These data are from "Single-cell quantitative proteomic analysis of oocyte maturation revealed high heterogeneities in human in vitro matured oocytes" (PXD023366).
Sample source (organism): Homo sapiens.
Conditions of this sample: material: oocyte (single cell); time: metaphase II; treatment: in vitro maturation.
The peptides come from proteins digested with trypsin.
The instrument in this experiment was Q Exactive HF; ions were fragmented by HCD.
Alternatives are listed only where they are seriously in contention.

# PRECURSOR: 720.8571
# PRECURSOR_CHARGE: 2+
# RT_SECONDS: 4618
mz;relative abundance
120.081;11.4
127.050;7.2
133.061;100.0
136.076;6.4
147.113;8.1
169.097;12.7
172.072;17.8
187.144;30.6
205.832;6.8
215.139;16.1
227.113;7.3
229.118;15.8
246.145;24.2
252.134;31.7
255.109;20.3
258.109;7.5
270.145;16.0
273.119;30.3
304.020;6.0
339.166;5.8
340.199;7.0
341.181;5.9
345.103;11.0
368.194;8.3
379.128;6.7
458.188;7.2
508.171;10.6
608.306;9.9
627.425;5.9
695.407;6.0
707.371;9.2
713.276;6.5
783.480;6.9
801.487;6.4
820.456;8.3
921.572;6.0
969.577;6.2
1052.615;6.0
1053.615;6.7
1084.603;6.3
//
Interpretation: C[Trioxidation]VQELLVANFEK
Match confidence: doubtful
Measured neutral mass: 1439.700 Da
Annotated peaks: 120.081 is F immonium, 508.171 is b4, 608.306 is y5, 707.371 is y6, 820.456 is y7, 147.113 is y1, 379.128 is b3